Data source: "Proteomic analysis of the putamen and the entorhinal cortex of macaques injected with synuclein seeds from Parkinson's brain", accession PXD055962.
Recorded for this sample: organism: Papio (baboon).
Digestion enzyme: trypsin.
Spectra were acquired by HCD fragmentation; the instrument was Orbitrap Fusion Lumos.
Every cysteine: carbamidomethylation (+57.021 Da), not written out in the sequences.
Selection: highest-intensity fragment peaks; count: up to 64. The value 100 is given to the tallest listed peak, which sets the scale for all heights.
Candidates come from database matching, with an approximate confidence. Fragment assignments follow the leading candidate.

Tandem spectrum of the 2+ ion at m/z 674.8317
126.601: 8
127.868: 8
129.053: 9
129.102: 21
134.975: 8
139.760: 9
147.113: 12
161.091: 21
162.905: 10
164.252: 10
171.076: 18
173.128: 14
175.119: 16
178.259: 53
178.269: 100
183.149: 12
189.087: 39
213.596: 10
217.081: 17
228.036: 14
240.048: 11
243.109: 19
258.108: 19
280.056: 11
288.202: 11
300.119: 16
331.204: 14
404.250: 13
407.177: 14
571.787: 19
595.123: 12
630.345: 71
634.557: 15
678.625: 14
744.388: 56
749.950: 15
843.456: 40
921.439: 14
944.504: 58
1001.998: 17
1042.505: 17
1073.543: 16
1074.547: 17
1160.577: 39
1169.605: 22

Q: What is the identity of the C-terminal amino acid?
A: Lysine, K.

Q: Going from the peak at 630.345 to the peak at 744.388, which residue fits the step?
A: The gap equals 114.043 and corresponds to asparagine (N), which has a residue mass of 114.043.

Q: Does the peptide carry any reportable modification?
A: Nope.

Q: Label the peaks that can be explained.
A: {"y1-H2O": 129.102, "y1": 147.113, "a2": 161.091, "b2-H2O": 171.076, "b2": 189.087, "int. SE": 217.081, "b3-H2O": 258.108, "y4": 404.250, "y11-H2O^2": 571.787, "y6": 630.345, "y7": 744.388, "y8": 843.456, "y9": 944.504, "y10": 1073.543, "y10 iso1": 1074.547, "y11": 1160.577}

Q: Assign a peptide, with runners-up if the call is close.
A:
  TSSETVNPESLGK 99%

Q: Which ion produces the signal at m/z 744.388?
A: m/z 744.388 is labelled y7, which refers to the last 7 residues (NPESLGK), charge 1+.